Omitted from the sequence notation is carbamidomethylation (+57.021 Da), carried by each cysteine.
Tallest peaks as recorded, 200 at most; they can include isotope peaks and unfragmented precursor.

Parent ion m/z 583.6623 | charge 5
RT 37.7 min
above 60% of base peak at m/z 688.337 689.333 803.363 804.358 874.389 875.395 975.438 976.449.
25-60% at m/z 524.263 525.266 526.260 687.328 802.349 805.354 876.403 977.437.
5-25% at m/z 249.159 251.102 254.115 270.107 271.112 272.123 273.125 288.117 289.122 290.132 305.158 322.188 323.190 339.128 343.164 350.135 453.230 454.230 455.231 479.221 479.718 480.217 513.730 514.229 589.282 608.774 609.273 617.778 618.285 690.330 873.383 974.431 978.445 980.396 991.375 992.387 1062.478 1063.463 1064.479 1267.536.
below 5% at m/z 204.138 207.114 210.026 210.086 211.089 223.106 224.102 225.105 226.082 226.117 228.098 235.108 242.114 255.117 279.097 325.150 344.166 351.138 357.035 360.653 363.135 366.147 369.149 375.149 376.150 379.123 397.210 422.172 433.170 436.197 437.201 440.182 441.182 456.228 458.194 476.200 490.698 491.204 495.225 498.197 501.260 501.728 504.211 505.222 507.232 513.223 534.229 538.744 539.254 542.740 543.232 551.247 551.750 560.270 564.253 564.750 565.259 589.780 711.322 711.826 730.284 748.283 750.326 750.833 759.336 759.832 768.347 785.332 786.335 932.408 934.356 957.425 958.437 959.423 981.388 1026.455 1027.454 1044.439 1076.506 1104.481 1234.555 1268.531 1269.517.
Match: YLSGSHESYADGINWGTGQGHHYSYK
Match confidence: highly likely, 90%
Modifications: none; Elemental formula: C130H176N36O42; Matched intensity: 21%; Measured neutral mass: 2913.275 Da; Residues the ladder does not order: Y1-S8, Y9-G12, I13-W15, G18-H22, S24-K26
Annotation: 397.210 is y3 | 560.270 is y4 | 1076.506 is y9 | 538.744 is y9^2+ | 589.282 is y10^2+ | 1234.555 is y11 | 617.778 is y11^2+ | 1027.454 is y18^2+ | 1267.536 is b12 | 272.123 is y4-NH3^2+ | 873.383 is y7-H2O | 874.389 is y7-NH3 | 501.728 is y8-NH3^2+ | 608.774 is y11-H2O^2+ | 609.273 is y11-NH3^2+ | 759.336 is y13-NH3^2+ | 1062.478 is y19-NH3^2+ | 249.159 is a2 | 589.780 is y10^2+ isotope | 618.285 is y11^2+ isotope | 759.832 is y13-NH3^2+ isotope | 875.395 is y7-NH3 isotope | 876.403 is y7-NH3 2nd isotope | 1268.531 is b12 isotope

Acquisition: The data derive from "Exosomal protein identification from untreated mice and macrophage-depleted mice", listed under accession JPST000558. The sample derives from Mus musculus. Conditions of this sample: material: plasma-derived exosomes; treatment: untreated. For digestion, trypsin was used. Instrument: Q Exactive.